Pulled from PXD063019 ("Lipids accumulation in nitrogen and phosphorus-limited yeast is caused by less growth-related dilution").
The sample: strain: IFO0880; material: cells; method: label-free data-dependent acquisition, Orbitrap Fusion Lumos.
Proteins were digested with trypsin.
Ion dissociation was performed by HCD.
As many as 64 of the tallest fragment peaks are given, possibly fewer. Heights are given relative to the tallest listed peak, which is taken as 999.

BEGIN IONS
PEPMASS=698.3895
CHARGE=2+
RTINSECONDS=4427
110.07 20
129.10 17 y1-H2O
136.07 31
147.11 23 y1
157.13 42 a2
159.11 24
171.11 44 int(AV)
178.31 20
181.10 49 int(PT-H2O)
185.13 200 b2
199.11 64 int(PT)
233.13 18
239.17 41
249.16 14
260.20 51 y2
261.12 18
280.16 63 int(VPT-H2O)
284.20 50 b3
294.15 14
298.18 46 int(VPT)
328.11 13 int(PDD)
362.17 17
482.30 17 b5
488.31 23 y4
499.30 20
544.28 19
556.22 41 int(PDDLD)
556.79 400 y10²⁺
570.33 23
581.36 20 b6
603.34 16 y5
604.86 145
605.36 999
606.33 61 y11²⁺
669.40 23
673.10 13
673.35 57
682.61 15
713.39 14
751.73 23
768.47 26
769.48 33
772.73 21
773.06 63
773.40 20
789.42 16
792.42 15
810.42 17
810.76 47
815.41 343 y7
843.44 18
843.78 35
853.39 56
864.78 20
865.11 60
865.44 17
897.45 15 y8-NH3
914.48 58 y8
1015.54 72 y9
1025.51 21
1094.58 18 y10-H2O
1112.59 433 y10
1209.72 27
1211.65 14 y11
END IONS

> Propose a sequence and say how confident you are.
- LAVPTVPDDLDLK (0.99)
Probable co-eluting peptide: SVPPFVVVAGVPAR, charge 2, m/z 697.91; its peaks: y5 (499.30), y6 (570.33), y7 (669.40), y8 (768.47)